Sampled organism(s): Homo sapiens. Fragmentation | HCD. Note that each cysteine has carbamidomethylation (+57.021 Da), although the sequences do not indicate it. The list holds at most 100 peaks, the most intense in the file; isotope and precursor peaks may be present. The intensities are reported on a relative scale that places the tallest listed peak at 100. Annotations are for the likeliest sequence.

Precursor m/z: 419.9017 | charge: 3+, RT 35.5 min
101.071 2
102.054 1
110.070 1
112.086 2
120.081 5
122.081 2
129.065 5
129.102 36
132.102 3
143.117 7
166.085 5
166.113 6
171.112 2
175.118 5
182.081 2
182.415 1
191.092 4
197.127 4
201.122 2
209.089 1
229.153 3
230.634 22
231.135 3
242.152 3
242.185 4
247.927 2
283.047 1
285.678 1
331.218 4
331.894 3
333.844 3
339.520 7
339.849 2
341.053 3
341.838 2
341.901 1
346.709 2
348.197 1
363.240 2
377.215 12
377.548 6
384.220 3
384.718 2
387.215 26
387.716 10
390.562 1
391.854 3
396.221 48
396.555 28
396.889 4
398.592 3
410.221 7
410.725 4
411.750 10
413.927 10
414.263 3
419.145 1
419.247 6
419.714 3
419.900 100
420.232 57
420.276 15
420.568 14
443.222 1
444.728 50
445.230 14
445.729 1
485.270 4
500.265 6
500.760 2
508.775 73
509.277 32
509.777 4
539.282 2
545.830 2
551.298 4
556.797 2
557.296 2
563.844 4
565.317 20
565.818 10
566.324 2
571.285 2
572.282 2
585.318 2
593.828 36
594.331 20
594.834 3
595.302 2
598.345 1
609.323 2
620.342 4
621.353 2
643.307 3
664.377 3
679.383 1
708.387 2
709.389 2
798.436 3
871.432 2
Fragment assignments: 101.071 (a2), 102.054 (imm. E), 112.086 (imm. R-NH3), 129.065 (b2), 143.117 (int(GL-CO)), 166.113 (y2 2+), 171.112 (int(GL)), 175.118 (y1), 230.634 (y3 2+), 231.135 (y3 2+ isotope), 242.152 (b3), 242.185 (int(LK)), 331.218 (y2), 339.520 (y8 3+), 377.215 (y9 3+), 377.548 (y9 3+ isotope), 387.215 (y6 2+), 387.716 (y6 2+ isotope), 396.221 (y10 3+), 396.555 (y10 3+ isotope), 396.889 (y10 3+ 2nd isotope), 419.900 (parent 3+), 420.232 (parent 3+ isotope), 420.568 (parent 3+ 2nd isotope), 444.728 (y7 2+), 445.230 (y7 2+ isotope), 445.729 (y7 2+ 2nd isotope), 485.270 (b5), 500.265 (y8-NH3 2+), 508.775 (y8 2+), 509.277 (y8 2+ isotope), 509.777 (y8 2+ 2nd isotope), 565.317 (y9 2+), 565.818 (y9 2+ isotope), 566.324 (y9 2+ 2nd isotope), 585.318 (y10-NH3 2+), 593.828 (y10 2+), 594.331 (y10 2+ isotope), 594.834 (y10 2+ 2nd isotope), 643.307 (y5-NH3), 798.436 (b8)
Peptide call: AGLKDLAEERR (prob. 0.99)
Formula: C52H92N18O18; Precursor mass error: -0.3 ppm; Intensity explained: 76%; Bond coverage: 8 of 10; Source protein: Spectrin beta chain, non-erythrocytic 1 (SPTBN1, Q01082); Residues: 1681-1691; Taxon: Homo sapiens